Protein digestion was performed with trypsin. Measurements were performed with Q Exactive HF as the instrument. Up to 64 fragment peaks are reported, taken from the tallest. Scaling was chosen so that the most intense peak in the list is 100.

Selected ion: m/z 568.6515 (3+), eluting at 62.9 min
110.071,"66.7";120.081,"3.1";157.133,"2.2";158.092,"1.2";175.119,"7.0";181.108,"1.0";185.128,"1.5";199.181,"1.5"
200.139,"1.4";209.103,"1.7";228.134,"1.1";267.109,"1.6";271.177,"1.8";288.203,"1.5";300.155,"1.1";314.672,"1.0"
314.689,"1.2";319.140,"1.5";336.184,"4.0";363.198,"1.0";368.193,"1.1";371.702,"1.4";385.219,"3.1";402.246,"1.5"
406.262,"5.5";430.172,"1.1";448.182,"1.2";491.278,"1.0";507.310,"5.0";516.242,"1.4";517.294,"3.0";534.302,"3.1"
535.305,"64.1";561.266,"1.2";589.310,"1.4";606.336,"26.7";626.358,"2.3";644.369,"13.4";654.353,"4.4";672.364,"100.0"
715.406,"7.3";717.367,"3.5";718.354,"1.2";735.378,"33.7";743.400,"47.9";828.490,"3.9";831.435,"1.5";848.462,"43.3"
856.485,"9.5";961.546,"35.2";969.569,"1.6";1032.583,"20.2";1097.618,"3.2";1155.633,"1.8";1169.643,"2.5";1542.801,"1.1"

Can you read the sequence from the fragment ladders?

Neutral precursor mass: 1702.933 Da, from m/z 568.6515 at charge 3+.

Beginning at water plus a proton (19.018), read the y ions from the C-terminus:
y1 175.119: +156.101 = R
y2 288.203: +113.084 = L/I
y3 402.246: +114.043 = N
y5 606.336: +204.090 = perhaps F + G (order unknown)
y6 735.378: +129.042 = E
y7 848.462: +113.084 = L/I
y8 961.546: +113.084 = L/I
y9 1032.583: +71.037 = A
y10 1169.643: +137.060 = H
The whole peptide (MH+) lies 534.30 above the last y ion, matching perhaps E + T, or M + V, after taking off the terminal +304.21 (order unknown)

b ions: N-terminus first, starting mass one proton (1.007):
b1 406.262: +405.255 = T with the terminal +304.21
b2 535.305: +129.043 = E
b3 672.364: +137.059 = H
b4 743.400: +71.036 = A
b5 856.485: +113.085 = L/I
b6 969.569: +113.084 = L/I
b? 1155.633: +186.064 = perhaps W, or A + D, or E + G (order unknown)

The complement of y 606.336 lies 57.02 from b 1155.633: G
The complement of y 402.246 lies 147.07 from b 1155.633: F

It matches (tmtpro)-TEHALLEGFNIR, which is 1702.933 Da by calculation. The mass differences alone cannot distinguish L from I.

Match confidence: confident
What each peak is: y1 175.119; y2 288.203; y3 402.246; y5 606.336; y6 735.378; y6(2+) 368.193; y7 848.462; y8 961.546; y9 1032.583; y10 1169.643; b1 406.262; b2 535.305; b3 672.364; b4 743.400; b5 856.485; b6 969.569; b8 1155.633; y1-NH3 158.092; y2-NH3 271.177; y3-NH3 385.219; y5-NH3 589.310; y6-H2O 717.367; y6-NH3 718.354; y7-NH3 831.435; b2-H2O 517.294; b3-H2O 654.353; b4-H2O(2+) 363.198; a2 507.310; a3 644.369; a4 715.406; a5 828.490; internal AL-CO 157.133; internal HA-CO 181.108; internal AL 185.128; internal NI-CO 200.139; internal HA 209.103; internal NI 228.134; internal EH 267.109; internal LEG 300.155; internal GFN 319.140; internal EGFN 448.182; imm(H) 110.071; imm(F) 120.081